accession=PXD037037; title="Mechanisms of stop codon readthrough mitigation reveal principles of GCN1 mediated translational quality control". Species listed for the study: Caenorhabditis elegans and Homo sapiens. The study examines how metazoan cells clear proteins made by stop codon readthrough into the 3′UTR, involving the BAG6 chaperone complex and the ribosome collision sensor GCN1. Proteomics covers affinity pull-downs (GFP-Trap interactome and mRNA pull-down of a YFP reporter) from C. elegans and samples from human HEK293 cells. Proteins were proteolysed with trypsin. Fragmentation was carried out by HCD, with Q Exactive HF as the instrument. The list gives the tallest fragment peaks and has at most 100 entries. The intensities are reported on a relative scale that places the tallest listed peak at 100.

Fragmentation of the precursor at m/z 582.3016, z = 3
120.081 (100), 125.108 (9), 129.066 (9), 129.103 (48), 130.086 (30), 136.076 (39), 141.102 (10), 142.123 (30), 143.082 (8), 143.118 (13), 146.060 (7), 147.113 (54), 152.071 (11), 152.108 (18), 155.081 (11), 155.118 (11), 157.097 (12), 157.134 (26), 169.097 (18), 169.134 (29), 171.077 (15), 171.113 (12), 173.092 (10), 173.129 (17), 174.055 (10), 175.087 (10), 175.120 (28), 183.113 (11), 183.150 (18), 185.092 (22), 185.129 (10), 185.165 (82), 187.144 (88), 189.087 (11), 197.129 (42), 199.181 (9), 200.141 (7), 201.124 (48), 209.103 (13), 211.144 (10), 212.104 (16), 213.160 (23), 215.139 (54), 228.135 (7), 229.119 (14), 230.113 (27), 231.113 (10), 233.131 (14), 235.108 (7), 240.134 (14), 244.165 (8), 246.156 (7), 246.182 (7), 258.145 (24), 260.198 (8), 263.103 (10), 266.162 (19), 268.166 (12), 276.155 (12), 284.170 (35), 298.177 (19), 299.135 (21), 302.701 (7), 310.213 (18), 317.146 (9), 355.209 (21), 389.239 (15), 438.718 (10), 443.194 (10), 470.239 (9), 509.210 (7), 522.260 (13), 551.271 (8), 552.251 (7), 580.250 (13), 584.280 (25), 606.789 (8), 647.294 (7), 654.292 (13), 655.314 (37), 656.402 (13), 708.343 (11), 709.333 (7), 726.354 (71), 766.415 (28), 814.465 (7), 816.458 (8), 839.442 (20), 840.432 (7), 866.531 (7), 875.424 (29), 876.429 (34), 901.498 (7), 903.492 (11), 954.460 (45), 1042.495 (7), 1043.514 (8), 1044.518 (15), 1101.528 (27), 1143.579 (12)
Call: LTLSTQFN(+0.98)LAANDAHK (confident)
PTMs: deamidation on N8 | Calculated mass: 1743.8792 Da | Error: +2.2 ppm | Backbone bonds with an ion: 12 of 15 | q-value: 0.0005 | From protein: Probable voltage-dependent anion-selective channel (vdac-1, Q21752) | Species: Caenorhabditis elegans | Neutral mass: 1743.883 Da
What each peak is: 120.081 -> immonium F; 187.144 -> a2; 726.354 -> y7; 215.139 -> b2; 147.113 -> y1; 129.103 -> y1-H2O; 954.460 -> y9; 197.129 -> b2-H2O; 655.314 -> y6; 284.170 -> y2; 130.086 -> y1-NH3; 1101.528 -> y10; 584.280 -> y5; 355.209 -> y3; 299.135 -> internal STQ-H2O; 839.442 -> y8; 266.162 -> y2-H2O; 310.213 -> b3-H2O; 708.343 -> y7-H2O; 317.146 -> internal STQ; 470.239 -> y4; 551.271 -> y10++; 606.789 -> y11-NH3++; 709.333 -> y13++